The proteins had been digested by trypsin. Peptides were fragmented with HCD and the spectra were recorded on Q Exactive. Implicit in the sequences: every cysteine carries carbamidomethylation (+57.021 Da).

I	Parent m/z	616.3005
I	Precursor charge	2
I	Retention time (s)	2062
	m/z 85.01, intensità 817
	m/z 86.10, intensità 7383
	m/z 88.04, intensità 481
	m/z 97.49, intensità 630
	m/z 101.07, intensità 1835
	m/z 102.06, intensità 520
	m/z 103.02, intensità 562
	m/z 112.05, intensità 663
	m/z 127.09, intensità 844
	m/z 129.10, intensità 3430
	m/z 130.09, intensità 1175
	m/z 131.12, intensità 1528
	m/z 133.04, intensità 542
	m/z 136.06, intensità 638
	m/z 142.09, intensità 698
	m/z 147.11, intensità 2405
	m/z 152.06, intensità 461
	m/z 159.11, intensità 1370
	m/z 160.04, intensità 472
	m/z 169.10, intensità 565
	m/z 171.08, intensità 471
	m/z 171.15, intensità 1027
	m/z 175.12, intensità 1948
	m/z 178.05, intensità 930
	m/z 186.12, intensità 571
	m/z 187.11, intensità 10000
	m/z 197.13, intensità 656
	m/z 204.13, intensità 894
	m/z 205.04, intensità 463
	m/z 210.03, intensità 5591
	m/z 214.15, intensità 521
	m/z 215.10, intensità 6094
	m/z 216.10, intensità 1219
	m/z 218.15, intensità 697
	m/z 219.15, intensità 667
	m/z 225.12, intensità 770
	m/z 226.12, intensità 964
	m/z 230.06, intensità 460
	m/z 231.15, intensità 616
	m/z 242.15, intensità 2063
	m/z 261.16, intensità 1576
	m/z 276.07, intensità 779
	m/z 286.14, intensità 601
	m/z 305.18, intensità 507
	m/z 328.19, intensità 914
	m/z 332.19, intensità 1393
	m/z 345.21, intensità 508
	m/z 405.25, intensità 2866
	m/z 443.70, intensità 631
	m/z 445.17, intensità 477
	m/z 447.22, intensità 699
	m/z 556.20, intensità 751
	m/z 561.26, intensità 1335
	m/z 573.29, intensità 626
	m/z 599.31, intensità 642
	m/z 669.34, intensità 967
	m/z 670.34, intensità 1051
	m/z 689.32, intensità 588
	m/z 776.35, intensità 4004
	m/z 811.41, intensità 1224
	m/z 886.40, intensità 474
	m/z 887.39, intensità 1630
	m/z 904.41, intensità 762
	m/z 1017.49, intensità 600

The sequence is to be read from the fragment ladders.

Since the precursor at m/z 616.3005 has charge 2+, its neutral mass is 1230.586 Da.

Here is the y series, read from the C-terminus and starting from water plus a proton (19.018):
y1 147.11: +128.09 = K
y2 261.16: +114.05 = N
y3 332.19: +71.03 = A
y4 447.22: +115.03 = D
y5 561.26: +114.04 = N
y6 689.32: +128.06 = Q
y7 776.35: +87.03 = S
y8 904.41: +128.06 = Q
y9 1017.49: +113.08 = L/I
Last y -> MH+ (whole peptide): 214.10 = a mass that would fit D + V

Take a proton (1.007) as the start and read the b series from the N-terminus:
b2 215.10: +214.09 = a mass that would fit D + V
b3 328.19: +113.09 = L/I

Combined: [gap 214.09]LQSQNDANK. These steps give only the mass of each gap. Read L as L or I.

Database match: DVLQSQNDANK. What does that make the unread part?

The gap of 214.09 is DV, calculated 214.095.
The whole peptide comes to 1230.584 Da, against 1230.586 measured.

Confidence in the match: 99%
Ions assigned:
147.11  y1
261.16  y2
332.19  y3
447.22  y4
561.26  y5
689.32  y6
776.35  y7
904.41  y8
1017.49  y9
215.10  b2
328.19  b3
129.10  y1-H2O
130.09  y1-NH3
886.40  y8-H2O
887.39  y8-NH3
443.70  y8-H2O 2+
88.04  a1
187.11  a2
214.15  int LQ-CO
216.10  int QS
242.15  int LQ
445.17  int SQND
86.10  imm(L/I)
101.07  imm(Q)